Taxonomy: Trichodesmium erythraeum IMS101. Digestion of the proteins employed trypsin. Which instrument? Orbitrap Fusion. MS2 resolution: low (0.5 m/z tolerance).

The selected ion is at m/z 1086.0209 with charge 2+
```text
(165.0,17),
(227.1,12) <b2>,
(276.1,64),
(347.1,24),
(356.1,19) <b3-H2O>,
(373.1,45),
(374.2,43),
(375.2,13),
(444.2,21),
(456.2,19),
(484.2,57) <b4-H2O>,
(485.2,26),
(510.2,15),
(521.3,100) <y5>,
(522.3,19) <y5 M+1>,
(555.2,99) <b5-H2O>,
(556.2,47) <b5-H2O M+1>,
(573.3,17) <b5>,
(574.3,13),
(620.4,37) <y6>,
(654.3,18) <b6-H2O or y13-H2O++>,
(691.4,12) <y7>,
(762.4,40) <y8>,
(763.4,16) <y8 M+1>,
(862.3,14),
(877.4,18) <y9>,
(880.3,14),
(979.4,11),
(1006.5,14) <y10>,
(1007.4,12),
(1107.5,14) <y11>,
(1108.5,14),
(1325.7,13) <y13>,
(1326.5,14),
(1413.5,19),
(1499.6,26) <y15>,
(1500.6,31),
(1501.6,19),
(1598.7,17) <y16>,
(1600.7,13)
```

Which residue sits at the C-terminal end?
Lysine, written K.

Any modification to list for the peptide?
No reportable modification.

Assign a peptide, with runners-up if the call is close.
EPFQAVSSSMTEDAAVFGGLK
Probability: 99%

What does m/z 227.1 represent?
mz=227.1; ion=b2; description=the first 2 residues (EP), charge 1+